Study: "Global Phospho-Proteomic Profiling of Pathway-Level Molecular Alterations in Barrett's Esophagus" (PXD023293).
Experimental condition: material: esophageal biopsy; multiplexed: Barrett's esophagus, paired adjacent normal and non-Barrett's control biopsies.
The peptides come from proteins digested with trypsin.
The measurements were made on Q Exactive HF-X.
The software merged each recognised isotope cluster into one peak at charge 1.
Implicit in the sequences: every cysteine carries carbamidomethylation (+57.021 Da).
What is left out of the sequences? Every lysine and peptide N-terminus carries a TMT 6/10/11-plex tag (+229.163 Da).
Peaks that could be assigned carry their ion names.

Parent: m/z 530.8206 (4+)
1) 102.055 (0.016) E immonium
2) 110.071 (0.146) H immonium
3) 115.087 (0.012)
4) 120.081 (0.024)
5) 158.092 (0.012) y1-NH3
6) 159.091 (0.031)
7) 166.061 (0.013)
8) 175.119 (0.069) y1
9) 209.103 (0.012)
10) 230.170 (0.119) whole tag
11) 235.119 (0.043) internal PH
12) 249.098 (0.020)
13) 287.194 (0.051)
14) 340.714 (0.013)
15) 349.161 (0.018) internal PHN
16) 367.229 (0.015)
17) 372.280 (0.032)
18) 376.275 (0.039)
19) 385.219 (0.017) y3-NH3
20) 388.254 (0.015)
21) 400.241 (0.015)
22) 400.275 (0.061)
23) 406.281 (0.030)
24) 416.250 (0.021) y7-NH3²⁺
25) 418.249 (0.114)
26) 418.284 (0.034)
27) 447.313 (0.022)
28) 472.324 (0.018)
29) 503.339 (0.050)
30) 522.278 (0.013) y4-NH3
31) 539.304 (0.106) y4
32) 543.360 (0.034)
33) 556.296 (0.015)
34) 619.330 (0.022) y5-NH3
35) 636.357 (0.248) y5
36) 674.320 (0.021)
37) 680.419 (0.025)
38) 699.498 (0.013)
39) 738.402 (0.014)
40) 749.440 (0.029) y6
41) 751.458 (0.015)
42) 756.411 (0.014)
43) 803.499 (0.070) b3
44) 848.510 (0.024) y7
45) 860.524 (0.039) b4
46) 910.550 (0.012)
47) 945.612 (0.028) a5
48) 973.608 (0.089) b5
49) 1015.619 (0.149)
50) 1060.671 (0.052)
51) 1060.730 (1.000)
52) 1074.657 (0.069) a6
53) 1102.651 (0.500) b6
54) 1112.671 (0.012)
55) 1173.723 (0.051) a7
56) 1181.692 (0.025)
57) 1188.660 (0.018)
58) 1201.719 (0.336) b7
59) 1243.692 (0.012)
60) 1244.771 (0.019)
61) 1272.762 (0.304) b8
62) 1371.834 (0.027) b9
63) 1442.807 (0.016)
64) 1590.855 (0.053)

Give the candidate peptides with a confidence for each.
TKDGLEVAVLPHNIR
Match probability: 0.99

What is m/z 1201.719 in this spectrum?
The peak at m/z 1201.719 comes from b7, that is, the first 7 residues (TKDGLEV), charge 1+.

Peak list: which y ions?
y1, y4, y5, y6 and y7.

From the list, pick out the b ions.
b3, b4, b5, b6, b7, b8 and b9.

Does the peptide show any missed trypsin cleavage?
missed=1; after K2.